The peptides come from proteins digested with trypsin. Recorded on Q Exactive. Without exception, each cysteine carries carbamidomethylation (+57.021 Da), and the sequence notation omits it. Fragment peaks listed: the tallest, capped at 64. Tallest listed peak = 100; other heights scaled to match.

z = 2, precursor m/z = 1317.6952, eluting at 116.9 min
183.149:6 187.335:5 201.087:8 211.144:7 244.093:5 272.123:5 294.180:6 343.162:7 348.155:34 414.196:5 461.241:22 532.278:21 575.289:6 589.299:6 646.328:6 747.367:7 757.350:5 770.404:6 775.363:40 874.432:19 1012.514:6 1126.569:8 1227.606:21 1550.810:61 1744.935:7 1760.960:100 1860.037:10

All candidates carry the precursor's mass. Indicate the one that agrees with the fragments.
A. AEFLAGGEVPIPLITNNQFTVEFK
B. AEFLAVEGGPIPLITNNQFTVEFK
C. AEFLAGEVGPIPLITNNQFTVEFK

A. Counting the matched b and y ions gives 16 for A, 12 for B and 13 for C.

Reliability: 0.99
Fragment annotation: {"183.149": "internal PI-CO", "201.087": "b2", "211.144": "internal PI", "244.093": "internal GGE", "294.180": "y2", "343.162": "internal GGEV", "348.155": "b3", "461.241": "b4", "532.278": "b5", "589.299": "b6", "646.328": "b7", "747.367": "a8", "757.350": "b8-H2O", "770.404": "y6", "775.363": "b8", "874.432": "b9", "1012.514": "y8", "1126.569": "y9", "1227.606": "y10", "1550.810": "y13", "1760.960": "y15", "1860.037": "y16"}